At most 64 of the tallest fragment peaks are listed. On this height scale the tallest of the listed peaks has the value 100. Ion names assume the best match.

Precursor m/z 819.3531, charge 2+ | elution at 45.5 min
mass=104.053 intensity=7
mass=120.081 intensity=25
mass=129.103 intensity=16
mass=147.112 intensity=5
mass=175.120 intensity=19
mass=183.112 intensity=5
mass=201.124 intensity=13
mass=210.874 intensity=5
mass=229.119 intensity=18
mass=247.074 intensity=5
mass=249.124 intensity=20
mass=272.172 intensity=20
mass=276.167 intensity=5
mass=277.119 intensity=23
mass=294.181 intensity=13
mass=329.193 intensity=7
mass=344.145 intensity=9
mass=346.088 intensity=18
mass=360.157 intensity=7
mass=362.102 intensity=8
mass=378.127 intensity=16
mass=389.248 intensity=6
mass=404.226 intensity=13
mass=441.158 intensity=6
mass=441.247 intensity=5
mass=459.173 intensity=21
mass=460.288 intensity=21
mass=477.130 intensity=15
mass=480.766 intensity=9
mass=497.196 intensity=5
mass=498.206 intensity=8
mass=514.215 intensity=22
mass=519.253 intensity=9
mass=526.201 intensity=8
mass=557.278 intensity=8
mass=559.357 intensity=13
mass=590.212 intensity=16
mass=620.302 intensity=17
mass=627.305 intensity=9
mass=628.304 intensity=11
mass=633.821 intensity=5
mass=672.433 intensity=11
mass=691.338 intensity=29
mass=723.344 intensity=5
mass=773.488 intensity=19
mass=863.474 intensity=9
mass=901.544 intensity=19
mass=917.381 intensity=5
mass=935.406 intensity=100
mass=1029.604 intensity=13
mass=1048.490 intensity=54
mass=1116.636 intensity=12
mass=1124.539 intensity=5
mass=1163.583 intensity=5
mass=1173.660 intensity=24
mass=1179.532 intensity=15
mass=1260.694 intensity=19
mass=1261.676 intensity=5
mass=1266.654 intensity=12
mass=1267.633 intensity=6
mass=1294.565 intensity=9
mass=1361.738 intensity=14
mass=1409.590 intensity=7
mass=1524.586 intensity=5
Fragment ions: 175.12 y1+, 276.17 y2+, 404.23 y3+, 519.25 y4+, 620.30 y5+, 691.34 y6+, 935.41 y8+, 1048.49 y9+, 1179.53 y10+, 1294.57 y11+, 1409.59 y12+, 229.12 b2+, 344.15 b3+, 459.17 b4+, 590.21 b5+, 441.16 b4-H2O+, 201.12 a2+, 247.07 internal DM, 346.09 internal DDD, 360.16 internal DMI, 362.10 internal DDM, 477.13 internal DDDM, 104.05 imm(M)
Possible peptides:
  LDDDMIDEATDQTR, 99%
PTMs: none
Chemical formula: C64H104N18O30S
Calculated mass: 1636.6886 Da
Error: +1.8 ppm
Cleavages seen: 11 of 13

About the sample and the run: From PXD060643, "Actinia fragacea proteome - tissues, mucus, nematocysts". Sample origin: Actinia fragacea. Sample details: extract: SDT buffer protein extract, trypsin digest. Proteolytic enzyme: trypsin. Data were collected with HCD fragmentation on Q Exactive HF.